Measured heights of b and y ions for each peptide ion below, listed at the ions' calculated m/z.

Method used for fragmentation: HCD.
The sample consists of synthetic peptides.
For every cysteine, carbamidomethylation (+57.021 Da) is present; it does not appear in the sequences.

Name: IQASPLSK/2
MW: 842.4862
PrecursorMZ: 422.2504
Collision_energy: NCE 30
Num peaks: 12
147.113 78 y1
234.145 56 y2
242.150 31 b2
266.160 7 y5(2+)
347.229 27 y3
365.708 8 y7(2+)
400.219 30 b4
444.282 51 y4
497.272 17 b5
531.314 12 y5
602.351 100 y6
730.409 36 y7

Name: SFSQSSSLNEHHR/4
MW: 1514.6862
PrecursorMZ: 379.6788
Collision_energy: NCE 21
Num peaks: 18
175.119 10 y1
225.122 2 y3(2+)
235.108 28 b2
269.140 2 y6(3+)
298.151 4 y7(3+)
312.178 14 y2
322.140 4 b3
327.162 4 y8(3+)
346.665 26 y5(2+)
403.207 32 y6(2+)
446.723 100 y7(2+)
449.237 8 y3
450.198 4 b4
490.239 48 y8(2+)
533.755 24 y9(2+)
537.230 4 b5
578.279 5 y4
692.322 11 y5

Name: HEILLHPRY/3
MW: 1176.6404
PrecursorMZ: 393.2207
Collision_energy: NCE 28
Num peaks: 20
182.081 1 y1
218.121 3 y3(2+)
247.142 1 b4(2+)
267.109 17 b2
286.651 16 y4(2+)
303.684 1 b5(2+)
338.182 2 y2
343.193 3 y5(2+)
372.214 10 b6(2+)
380.193 21 b3
399.735 4 y6(2+)
435.235 100 y3
456.277 3 y7(2+)
493.277 34 b4
520.798 3 y8(2+)
572.294 18 y4
606.361 22 b5
685.378 5 y5
743.420 1 b6
798.462 3 y6

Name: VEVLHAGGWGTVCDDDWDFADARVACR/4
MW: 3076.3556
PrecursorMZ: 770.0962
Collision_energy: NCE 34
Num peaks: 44
175.119 16 y1
229.118 40 b2
325.187 1 b6(2+)
328.187 14 b3
331.182 1 y5(2+)
335.150 4 y2
366.700 72 y6(2+)
406.187 7 y3
424.214 3 y7(2+)
441.271 2 b4
459.732 5 y8(2+)
475.248 3 b9(2+)
503.759 3 b10(2+)
505.255 8 y4
533.267 78 y9(2+)
554.283 3 b11(2+)
578.330 17 b5
590.780 29 y10(2+)
624.586 3 y15(3+)
649.367 18 b6
683.820 77 y11(2+)
683.832 77 b13(2+)
706.388 6 b7
732.393 20 y6
741.333 42 y12(2+)
741.346 42 b14(2+)
763.410 16 b8
798.847 49 y13(2+)
798.859 49 b15(2+)
856.360 63 y14(2+)
856.373 63 b16(2+)
879.705 2 y23(3+)
891.399 3 b24(3+)
918.457 2 y8
936.375 100 y15(2+)
949.489 12 b9
985.910 15 y16(2+)
1006.510 19 b10
1036.433 3 y17(2+)
1064.944 5 y18(2+)
1107.558 14 b11
1206.627 4 b12
1215.005 2 y21(2+)
1250.524 3 y22(2+)

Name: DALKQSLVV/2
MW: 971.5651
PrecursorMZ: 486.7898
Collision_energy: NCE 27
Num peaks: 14
118.086 35 y1
187.071 8 b2
217.155 27 y2
300.155 3 b3
322.174 4 b6(2+)
378.716 9 b7(2+)
393.758 1 y7(2+)
428.250 7 b4
545.329 1 y5
643.341 28 b6
673.424 8 y6
756.425 100 b7
786.508 6 y7
855.493 32 b8

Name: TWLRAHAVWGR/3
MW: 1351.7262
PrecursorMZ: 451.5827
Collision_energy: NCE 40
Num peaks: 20
175.119 64 y1
232.140 24 y2
279.163 2 b4(2+)
288.134 17 b2
363.196 10 y6(2+)
383.211 17 b6(2+)
398.714 4 y7(2+)
418.220 80 y3
418.730 4 b7(2+)
476.765 12 y8(2+)
517.288 52 y4
533.307 100 y9(2+)
557.319 17 b4
588.325 58 y5
626.346 39 y10(2+)
628.357 9 b5
725.384 13 y6
765.415 11 b6
796.421 19 y7
836.453 4 b7

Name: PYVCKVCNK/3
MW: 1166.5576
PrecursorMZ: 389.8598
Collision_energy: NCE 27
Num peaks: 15
147.113 20 y1
261.123 48 b2
261.156 11 y2
324.662 3 b5(2+)
360.192 16 b3
374.197 5 b6(2+)
404.694 54 y6(2+)
421.186 33 y3
454.228 63 y7(2+)
511.233 4 b8(2+)
520.255 44 y4
535.760 100 y8(2+)
648.350 28 y5
808.380 52 y6
907.449 12 y7

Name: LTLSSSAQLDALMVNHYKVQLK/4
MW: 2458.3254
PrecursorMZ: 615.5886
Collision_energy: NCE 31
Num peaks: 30
147.113 20 y1
215.139 49 b2
244.166 7 y4(2+)
260.197 14 y2
388.255 9 y3
415.255 5 b4
458.264 5 y11(3+)
487.324 6 y4
515.296 7 y8(2+)
557.980 5 y14(3+)
564.830 21 y9(2+)
624.345 9 y16(3+)
630.350 67 y10(2+)
660.356 17 b7
682.366 16 y18(3+)
686.892 45 y11(2+)
711.377 7 y19(3+)
722.411 51 y12(2+)
778.482 5 y6
779.924 100 y13(2+)
788.415 23 b8
836.466 67 y14(2+)
900.495 16 y15(2+)
901.499 12 b9
915.541 11 y7
936.014 13 y16(2+)
979.530 11 y17(2+)
1023.046 10 y18(2+)
1029.584 11 y8
1066.562 17 y19(2+)

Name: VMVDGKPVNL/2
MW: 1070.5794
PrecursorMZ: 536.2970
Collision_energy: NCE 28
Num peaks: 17
132.102 9 y1
231.116 68 b2
246.145 7 y2
330.185 6 b3
421.243 4 y8(2+)
442.266 32 y4
445.212 3 b4
486.763 5 y9(2+)
570.361 3 y5
627.382 25 y6
630.328 1 b6
727.381 2 b7
742.409 59 y7
826.449 6 b8
841.478 100 y8
940.492 4 b9
972.518 12 y9

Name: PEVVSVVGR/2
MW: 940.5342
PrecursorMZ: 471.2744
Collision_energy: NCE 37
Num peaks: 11
175.119 15 y1
227.103 100 b2
232.140 6 y2
326.171 29 b3
331.209 9 y3
425.239 1 b4
430.277 10 y4
517.309 58 y5
616.378 65 y6
715.446 79 y7
844.489 56 y8

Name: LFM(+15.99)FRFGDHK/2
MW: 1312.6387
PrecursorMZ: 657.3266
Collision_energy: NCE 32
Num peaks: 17
147.113 64 y1
261.160 31 b2
284.172 100 y2
408.195 6 b3
453.733 4 y7(2+)
456.220 4 y4
527.250 8 y8(2+)
584.274 18 b9(2+)
600.785 14 y9(2+)
603.289 9 y5
711.365 7 b5
759.390 5 y6
858.433 5 b6
906.458 18 y7
1030.481 88 b8
1053.493 14 y8
1167.540 17 b9

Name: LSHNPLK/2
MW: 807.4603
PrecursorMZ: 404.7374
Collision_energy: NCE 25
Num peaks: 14
147.113 44 y1
201.123 16 b2
260.197 3 y2
275.143 3 b5(2+)
304.679 100 y5(2+)
338.182 11 b3
348.195 87 y6(2+)
357.250 19 y3
452.225 22 b4
471.293 24 y4
549.278 17 b5
608.352 38 y5
662.362 22 b6
695.383 42 y6

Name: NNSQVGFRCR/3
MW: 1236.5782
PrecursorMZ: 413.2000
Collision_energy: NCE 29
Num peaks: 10
175.119 9 y1
229.093 7 b2
319.663 4 y4(2+)
335.150 7 y2
348.174 82 y5(2+)
397.708 64 y6(2+)
461.737 43 y7(2+)
505.253 100 y8(2+)
562.275 39 y9(2+)
695.341 2 y5